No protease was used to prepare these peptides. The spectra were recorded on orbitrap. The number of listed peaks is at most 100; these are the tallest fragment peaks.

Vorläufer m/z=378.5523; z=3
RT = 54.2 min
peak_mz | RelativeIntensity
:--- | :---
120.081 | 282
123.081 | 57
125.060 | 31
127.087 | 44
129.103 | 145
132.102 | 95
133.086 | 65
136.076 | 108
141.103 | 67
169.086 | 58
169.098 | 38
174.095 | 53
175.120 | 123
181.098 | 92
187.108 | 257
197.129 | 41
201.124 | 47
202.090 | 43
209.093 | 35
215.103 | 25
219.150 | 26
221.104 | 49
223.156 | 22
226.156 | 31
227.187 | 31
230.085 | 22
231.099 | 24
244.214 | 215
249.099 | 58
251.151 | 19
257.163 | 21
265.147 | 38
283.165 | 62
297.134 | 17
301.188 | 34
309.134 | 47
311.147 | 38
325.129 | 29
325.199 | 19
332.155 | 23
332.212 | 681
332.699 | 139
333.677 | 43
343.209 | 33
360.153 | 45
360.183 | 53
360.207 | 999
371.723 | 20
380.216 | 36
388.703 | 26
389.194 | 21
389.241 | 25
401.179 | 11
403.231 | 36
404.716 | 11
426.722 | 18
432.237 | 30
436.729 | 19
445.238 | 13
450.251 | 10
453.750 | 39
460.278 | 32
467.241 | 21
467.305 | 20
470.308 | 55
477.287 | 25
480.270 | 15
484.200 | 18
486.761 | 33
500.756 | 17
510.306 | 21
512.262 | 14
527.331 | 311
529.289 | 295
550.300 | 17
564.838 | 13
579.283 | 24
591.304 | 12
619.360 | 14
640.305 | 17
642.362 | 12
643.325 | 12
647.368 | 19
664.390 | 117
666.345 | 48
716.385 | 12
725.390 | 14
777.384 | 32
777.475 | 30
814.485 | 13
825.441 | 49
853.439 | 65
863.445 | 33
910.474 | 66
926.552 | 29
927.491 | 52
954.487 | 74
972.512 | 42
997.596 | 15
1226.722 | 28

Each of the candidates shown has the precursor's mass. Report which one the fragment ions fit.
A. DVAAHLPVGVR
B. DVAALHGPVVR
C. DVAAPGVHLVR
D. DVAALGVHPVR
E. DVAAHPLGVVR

Answer: B (DVAALHGPVVR). Matched b and y ions per candidate: 7 for A, 10 for B, 6 for C, 8 for D and 6 for E.

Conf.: 99%
Peak assignments: y1 at 175.120, a2 at 187.108, b2 at 215.103, y2-NH3 at 257.163, y6++ at 332.699, y7++ at 389.241, y9++ at 460.278, y4 at 470.308, b10++ at 480.270, y5-NH3 at 510.306, y5 at 527.331, y6-NH3 at 647.368, y6 at 664.390, y7 at 777.475